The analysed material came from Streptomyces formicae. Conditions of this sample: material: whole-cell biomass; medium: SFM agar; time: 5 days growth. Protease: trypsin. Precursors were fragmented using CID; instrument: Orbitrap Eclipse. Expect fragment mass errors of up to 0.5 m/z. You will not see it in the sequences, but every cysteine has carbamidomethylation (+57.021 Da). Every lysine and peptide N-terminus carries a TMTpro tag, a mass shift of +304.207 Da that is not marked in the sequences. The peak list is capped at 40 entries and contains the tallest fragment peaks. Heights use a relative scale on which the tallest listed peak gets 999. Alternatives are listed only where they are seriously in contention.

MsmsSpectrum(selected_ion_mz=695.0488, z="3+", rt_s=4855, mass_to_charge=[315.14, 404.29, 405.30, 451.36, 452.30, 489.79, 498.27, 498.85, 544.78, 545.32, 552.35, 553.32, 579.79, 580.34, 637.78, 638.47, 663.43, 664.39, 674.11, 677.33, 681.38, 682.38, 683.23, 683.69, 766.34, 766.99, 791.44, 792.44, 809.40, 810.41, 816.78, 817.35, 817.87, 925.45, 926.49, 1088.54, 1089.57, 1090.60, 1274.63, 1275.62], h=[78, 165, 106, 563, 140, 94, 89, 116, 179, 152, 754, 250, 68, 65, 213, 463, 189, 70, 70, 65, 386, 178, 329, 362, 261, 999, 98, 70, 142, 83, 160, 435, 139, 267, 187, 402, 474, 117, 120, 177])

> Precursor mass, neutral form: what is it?
2082.125 Da = 3 × (m/z − 1.00728).

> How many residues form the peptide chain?
It contains 12 residues.

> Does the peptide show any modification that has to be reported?
No, nothing to report.

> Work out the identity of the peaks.
451.36 = y1; 552.35 = y2; 681.38 = y3; 809.40 = y4; 498.27 = y5++; 579.79 = y6++; 404.29 = b1; 925.45 = b6; 1088.54 = b7; 544.78 = b7++; 1274.63 = b8; 637.78 = b8++; 766.34 = b10++; 817.35 = b11++; 663.43 = y3-H2O; 791.44 = y4-H2O; 452.30 = y1 iso1; 553.32 = y2 iso1; 682.38 = y3 iso1; 810.41 = y4 iso1; 926.49 = b6 iso1

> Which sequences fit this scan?
VSLGTYYWQETK
Conf.: very high, 99%

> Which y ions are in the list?
y1, y2, y3, y4, y5 and y6.